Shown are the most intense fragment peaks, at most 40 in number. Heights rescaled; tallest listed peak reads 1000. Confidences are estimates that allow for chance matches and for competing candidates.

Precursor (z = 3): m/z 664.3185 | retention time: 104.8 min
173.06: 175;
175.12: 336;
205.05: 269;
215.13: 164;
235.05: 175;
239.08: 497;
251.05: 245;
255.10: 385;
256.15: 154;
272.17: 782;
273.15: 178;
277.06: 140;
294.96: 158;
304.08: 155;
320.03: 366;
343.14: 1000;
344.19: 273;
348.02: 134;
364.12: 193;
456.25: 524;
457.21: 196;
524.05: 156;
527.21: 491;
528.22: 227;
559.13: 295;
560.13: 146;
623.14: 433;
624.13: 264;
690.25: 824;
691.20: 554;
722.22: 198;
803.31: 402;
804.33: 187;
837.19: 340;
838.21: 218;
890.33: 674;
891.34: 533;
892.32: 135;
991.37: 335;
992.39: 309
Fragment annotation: 175.12: y1 +R | 272.17: y2 +P | 343.14: y3 +A | 456.25: y4 +L | 527.21: y5 +A | 690.25: y6 +M[Dioxidation] | 803.31: y7 +L | 890.33: y8 +S | 991.37: y9 +T | 205.05: b2 +M[Oxidation]G | 320.03: b3 +D | 524.05: b5 +FG | 623.14: b6 +V | 722.22: b7 +V | 837.19: b8 +D | 457.21: y4 M+1 | 528.22: y5 M+1 | 804.33: y7 M+1 | 838.21: b8 M+1
Putative peptide: M[Oxidation]GDFGVVDYTSLM[Dioxidation]ALAPR 0.90
Modifications: oxidation on M1 and dioxidation on M13; Precursor error: +8.1 ppm; Intensity explained: 60%; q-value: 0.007; Source protein: Putative major head protein (ORF122, F1D1E5); Protein positions: 4-21; Precursor neutral mass: 1989.934 Da; Residues the ladder does not order: M1-G2, F4-G5

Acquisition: The study's record names Vibrio cholerae O1 biovar El Tor str. N16961 and Vibrio phage ICP1_2006_E. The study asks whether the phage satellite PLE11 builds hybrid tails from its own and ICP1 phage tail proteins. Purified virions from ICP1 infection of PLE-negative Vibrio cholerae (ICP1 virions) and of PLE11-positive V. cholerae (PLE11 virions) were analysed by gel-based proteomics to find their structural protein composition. The sample: strain: ICP1_2006_Dha_E deltaCRISPR deltacas2-3; material: purified ICP1 virions; genotype: PLE-negative host; treatment: infection with ICP1_2006_Dha_E deltaCRISPR deltacas2-3 at MOI 2.5. Proteins were digested with trypsin. Setup: Orbitrap Fusion Lumos, HCD. Fragments were measured at unit resolution, so match them within 0.5 m/z.